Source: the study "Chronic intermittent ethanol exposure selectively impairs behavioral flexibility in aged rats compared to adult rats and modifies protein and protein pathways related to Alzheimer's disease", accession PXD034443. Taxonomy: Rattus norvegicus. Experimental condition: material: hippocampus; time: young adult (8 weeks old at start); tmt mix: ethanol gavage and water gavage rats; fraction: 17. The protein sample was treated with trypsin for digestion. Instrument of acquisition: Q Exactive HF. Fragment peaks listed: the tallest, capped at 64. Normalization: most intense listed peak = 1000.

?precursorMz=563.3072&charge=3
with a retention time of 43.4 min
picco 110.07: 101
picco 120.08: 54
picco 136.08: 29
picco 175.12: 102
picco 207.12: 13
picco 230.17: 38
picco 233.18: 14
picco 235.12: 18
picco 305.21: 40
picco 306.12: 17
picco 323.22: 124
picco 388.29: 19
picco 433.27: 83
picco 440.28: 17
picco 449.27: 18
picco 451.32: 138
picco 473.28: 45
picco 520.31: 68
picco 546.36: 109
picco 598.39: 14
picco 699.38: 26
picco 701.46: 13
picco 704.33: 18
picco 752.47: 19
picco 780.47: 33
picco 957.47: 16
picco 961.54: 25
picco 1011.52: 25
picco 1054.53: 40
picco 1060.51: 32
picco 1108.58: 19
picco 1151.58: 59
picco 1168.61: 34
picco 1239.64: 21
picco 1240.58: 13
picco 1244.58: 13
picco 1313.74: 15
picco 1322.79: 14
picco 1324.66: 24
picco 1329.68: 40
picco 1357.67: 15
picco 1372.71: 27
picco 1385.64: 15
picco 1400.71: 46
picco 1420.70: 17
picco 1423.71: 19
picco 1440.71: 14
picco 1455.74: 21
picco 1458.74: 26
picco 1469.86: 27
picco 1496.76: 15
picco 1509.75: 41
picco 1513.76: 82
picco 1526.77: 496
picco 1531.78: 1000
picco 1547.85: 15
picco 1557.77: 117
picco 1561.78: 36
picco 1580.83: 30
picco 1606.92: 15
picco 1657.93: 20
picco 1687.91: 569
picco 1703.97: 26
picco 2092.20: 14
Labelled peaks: y1 175.12 | y4 473.28 | y11 1168.61 | y12 1239.64 | b2 449.27 | b3 520.31 | b12 1400.71 | y6-NH3 704.33 | y9-NH3 957.47 | y10-NH3 1054.53 | y11-NH3 1151.58 | b13-NH3 1496.76 | a12 1372.71 | parent 1687.91 | whole tag 305.21
Best hit: [TMTpro]-GSAPPGPVPEGQIR and a sodium ion in place of a proton (+21.982 Da), position not fixed by the fragments, 40%
Measured neutral mass: 1686.900 Da